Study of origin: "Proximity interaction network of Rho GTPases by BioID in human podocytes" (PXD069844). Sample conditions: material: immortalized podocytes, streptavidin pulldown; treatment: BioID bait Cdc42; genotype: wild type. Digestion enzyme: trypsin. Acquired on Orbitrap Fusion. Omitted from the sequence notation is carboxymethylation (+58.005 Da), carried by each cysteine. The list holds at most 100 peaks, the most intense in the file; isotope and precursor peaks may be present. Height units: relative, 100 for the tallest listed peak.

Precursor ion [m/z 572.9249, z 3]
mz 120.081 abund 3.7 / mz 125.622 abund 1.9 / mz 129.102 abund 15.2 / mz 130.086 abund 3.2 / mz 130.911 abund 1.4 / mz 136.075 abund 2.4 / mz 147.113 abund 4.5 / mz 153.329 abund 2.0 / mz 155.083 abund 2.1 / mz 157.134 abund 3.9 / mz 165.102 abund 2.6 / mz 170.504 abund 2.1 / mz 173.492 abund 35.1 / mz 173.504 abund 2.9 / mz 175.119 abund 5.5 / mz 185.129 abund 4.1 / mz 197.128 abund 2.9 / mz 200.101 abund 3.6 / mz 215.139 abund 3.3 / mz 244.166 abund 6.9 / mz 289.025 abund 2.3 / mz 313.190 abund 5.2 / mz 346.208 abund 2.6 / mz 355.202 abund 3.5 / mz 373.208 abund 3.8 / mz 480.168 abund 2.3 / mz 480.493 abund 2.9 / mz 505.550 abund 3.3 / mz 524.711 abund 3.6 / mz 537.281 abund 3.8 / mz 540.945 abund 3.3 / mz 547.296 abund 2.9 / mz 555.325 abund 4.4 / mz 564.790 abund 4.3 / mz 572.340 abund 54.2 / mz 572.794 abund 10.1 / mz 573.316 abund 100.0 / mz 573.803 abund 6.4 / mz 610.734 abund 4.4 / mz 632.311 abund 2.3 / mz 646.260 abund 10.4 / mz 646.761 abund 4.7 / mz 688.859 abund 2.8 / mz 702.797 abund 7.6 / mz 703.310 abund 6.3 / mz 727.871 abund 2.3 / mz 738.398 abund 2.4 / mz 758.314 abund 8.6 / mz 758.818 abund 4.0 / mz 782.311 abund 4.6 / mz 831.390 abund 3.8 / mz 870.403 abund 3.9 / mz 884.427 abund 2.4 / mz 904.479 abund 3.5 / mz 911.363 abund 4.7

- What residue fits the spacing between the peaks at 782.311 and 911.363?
  The gap equals 129.052 and corresponds to glutamate (E), which has a residue mass of 129.043.

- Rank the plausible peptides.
  LAQLAGDHECGSSSQR (confidence 99%)

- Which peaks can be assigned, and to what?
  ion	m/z
y1	175.119
y7	782.311
y8	911.363
y9++	524.711
y11++	610.734
y12++	646.260
y13++	702.797
b2	185.129
b3	313.190
y14-NH3++	758.314
a2	157.134
y12++ iso1	646.761
y14-NH3++ iso1	758.818

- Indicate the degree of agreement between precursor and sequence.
  Referenced to the computed m/z of 572.9250, the error is -0.3 ppm.

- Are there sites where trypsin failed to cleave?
  Missed sites: 0.

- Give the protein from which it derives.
  Inner nuclear membrane protein Man1 (LEMD3, Q9Y2U8), residues 538 to 553.